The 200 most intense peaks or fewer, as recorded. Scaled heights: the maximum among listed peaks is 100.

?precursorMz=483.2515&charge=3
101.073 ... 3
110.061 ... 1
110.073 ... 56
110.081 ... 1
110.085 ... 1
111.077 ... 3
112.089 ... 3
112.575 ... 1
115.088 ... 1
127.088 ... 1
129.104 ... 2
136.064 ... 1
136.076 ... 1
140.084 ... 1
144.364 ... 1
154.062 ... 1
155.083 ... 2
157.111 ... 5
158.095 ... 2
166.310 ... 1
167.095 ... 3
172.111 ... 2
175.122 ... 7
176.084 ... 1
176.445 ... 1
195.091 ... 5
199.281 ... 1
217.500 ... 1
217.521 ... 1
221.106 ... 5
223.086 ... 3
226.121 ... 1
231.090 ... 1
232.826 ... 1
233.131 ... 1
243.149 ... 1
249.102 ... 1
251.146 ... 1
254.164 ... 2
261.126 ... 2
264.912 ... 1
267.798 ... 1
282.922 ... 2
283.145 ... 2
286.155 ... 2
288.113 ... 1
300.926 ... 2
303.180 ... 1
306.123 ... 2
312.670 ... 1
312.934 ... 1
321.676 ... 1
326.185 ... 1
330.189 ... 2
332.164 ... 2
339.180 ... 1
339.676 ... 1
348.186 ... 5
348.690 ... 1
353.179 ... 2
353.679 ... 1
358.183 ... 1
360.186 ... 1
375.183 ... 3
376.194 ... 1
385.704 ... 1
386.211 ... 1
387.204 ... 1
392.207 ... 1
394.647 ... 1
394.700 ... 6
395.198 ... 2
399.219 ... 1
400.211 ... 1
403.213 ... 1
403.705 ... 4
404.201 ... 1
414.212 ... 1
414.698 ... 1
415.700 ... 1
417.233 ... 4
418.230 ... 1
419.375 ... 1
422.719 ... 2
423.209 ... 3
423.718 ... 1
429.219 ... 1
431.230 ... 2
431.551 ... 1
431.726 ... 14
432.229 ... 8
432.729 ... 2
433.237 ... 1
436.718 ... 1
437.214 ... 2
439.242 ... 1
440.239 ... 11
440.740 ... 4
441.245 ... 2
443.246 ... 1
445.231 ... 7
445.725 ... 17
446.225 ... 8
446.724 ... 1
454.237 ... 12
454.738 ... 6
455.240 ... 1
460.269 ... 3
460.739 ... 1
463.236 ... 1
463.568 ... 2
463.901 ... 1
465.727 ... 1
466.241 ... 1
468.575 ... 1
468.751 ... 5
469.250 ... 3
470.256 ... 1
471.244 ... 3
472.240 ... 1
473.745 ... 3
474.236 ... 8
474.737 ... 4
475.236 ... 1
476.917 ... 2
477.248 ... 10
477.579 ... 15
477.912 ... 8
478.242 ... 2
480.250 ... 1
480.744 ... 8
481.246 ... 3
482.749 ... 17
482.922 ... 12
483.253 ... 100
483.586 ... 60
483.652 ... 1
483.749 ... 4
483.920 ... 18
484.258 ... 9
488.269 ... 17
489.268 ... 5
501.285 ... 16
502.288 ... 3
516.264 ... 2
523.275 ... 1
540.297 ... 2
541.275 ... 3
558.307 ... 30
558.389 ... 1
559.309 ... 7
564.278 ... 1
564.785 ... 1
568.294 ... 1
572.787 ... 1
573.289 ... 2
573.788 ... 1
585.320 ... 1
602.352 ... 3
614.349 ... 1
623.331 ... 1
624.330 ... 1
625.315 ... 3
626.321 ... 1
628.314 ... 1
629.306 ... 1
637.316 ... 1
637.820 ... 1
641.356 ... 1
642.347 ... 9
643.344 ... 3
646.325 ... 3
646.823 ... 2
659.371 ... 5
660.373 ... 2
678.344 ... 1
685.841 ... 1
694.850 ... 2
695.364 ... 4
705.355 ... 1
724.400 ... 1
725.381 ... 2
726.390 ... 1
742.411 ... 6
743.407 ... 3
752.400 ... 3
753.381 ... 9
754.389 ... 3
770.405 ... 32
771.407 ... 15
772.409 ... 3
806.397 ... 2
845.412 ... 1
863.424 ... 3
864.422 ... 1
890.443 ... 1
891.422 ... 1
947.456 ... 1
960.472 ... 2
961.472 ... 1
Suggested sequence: RPYAPGQ(-nh3)HGPTQR
Estimated confidence: favoured
Precursor neutral mass: 1446.733 Da
Annotation:
parent+++: 483.253
parent+++ isotope: 483.586
immonium H: 110.073
y5+: 558.307
parent+++ 2nd isotope: 483.920
b4+: 488.269
b8++: 445.725
y4+: 501.285
parent-NH3+++: 477.579
parent-H2O+++: 477.248
b6+: 642.347
parent+++ 3rd isotope: 484.258
b7+: 753.381
y9++: 480.744
b9++: 474.236
b8++ isotope: 446.225
parent-NH3+++ isotope: 477.912
y5+ isotope: 559.309
y1+: 175.122
y7-H2O++: 394.700
int HG: 195.091
y1-H2O+: 157.111
b4+ isotope: 489.268
y6++: 348.186
int Q(-nh3)H-CO: 221.106
b9++ isotope: 474.737
y7++: 403.705
b3+: 417.233
y6+: 695.364
int HG-CO: 167.095
b4-NH3+: 471.244
y4+ isotope: 502.288
y8-H2O++: 423.209
immonium Q: 101.073
y12++: 646.325
b6+ isotope: 643.344
y9++ isotope: 481.246
immonium R-NH3: 112.089
b7+ isotope: 754.389
b6-NH3+: 625.315
immonium H isotope: 111.077
y8+: 863.424
y5-NH3+: 541.275
int PY: 261.126
y1-NH3+: 158.095
parent-NH3+++ 2nd isotope: 478.242
b2+: 254.164
y5-H2O+: 540.297
y2-NH3+: 286.155
y7+: 806.397
a7+: 725.381
y12++ isotope: 646.823
y9+: 960.472
y10++: 516.264
int PG: 155.083
b11++: 573.289
int PYA: 332.164
int GQ(-nh3)H: 306.123
b8-NH3++: 437.214
b12++: 637.316
y4++: 251.146
int PY-CO: 233.131
int Q(-nh3)H: 249.102
b6-NH3+ isotope: 626.321
b8-H2O++: 436.718
b8++ 2nd isotope: 446.724
y6++ isotope: 348.690
y8+ isotope: 864.422
a6+: 614.349
b5+: 585.320
int PYAP: 429.219
int PG-CO: 127.088
b12-H2O++: 628.314
b11-H2O++: 564.278
b9++ 2nd isotope: 475.236
b8+: 890.443
b6-H2O+: 624.330
y2+: 303.180
y8-H2O+: 845.412
b3-H2O+: 399.219
b11-H2O++ isotope: 564.785
b12++ isotope: 637.820
b6-H2O++: 312.670
b9-NH3++: 465.727
a7+ isotope: 726.390
b11++ isotope: 573.788
b6++: 321.676
immonium Y: 136.076
y9+ isotope: 961.472
b5-NH3+: 568.294
y6-NH3+: 678.344
int APG: 226.121
y6-H2O++: 339.180
y6-NH3++: 339.676
y3-NH3+: 387.204
b9+: 947.456
b3-NH3+: 400.211

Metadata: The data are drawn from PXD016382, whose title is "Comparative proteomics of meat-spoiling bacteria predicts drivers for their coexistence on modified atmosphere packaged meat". Recorded for this sample: material: bacterial cells; medium: meat simulation medium; time: exponential growth phase. The digestion used trypsin. Fragmentation was carried out by HCD, with Q Exactive HF-X as the instrument.